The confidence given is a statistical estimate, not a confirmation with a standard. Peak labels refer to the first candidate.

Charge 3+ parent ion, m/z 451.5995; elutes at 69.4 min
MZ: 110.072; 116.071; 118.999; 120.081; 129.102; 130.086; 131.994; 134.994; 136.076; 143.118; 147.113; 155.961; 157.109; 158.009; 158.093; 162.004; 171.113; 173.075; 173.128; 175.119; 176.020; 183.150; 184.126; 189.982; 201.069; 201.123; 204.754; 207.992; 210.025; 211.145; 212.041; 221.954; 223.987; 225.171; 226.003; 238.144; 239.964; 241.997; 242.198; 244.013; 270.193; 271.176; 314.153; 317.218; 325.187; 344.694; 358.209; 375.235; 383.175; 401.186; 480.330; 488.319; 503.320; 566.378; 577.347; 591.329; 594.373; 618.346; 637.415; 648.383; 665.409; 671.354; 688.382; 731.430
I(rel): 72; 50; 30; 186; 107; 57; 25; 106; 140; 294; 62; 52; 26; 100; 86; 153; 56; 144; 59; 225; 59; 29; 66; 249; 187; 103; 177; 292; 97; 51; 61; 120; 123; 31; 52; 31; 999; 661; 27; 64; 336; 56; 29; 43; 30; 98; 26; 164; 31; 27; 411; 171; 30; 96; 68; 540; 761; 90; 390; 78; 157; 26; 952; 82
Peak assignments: 175.119: y1+ +R, 375.235: y3+ +SL, 488.319: y4+ +L, 591.329: y5+ +C, 688.382: y6+ +P, 344.694: y6++, 270.193: b2+ +RL, 184.126: b3++ +P, 480.330: b4+ +L, 594.373: b5+ +N, 665.409: b6+ +A, 157.109: y1-H2O+, 158.093: y1-NH3+, 271.176: y2-NH3+, 358.209: y3-NH3+, 671.354: y6-NH3+, 577.347: b5-NH3+, 648.383: b6-NH3+, 242.198: a2+, 566.378: a5+, 637.415: a6+, 173.075: PC-CO internal, 173.128: LS-CO internal, 183.150: LP-CO internal, 201.069: PC internal, 201.123: LS internal, 211.145: LP internal, 314.153: PCL internal, 325.187: PLN internal, 401.186: PCLS internal
Putative peptide: RLPLNAPCLSLR - 0.99
Modified residues: none
Calculated monoisotopic mass: 1351.7758 Da
Intensity explained: 53%
Cleavages seen: 9 of 11
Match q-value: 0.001
Measured neutral mass: 1351.777 Da
Residues whose order the peaks leave open: R1-L2, S10-L11

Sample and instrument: The proteins underwent trypsin digestion. Instrument = Q Exactive.